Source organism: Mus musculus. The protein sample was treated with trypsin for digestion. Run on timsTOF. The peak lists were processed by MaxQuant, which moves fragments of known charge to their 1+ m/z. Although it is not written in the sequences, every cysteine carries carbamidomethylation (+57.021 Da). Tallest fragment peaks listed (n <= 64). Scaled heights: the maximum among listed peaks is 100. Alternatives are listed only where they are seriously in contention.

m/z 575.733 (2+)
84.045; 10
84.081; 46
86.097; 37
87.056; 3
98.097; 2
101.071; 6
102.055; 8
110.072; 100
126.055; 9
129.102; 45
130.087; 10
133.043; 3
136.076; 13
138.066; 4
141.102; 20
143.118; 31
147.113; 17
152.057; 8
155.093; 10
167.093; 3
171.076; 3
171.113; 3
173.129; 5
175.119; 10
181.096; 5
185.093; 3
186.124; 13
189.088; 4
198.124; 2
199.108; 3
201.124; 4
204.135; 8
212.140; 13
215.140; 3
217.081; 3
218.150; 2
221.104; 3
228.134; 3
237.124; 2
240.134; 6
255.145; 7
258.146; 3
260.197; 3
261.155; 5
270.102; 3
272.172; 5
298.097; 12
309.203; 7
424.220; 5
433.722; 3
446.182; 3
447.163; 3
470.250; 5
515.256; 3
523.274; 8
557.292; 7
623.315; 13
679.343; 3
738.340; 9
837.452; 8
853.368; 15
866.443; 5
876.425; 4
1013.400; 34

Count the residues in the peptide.
It has 9 residues.

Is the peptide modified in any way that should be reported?
Nope.

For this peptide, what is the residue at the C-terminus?
That is arginine (R).

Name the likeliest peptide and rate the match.
HCDDSYTPR
Assignment confidence: 99%

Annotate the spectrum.
110.07 = imm(H), 133.04 = imm(C(cam)), 136.08 = imm(Y), 175.12 = y1, 255.15 = y2-NH3, 270.10 = a2, 272.17 = y2, 298.10 = b2, 623.32 = y5, 738.34 = y6, 853.37 = y7, 1013.40 = y8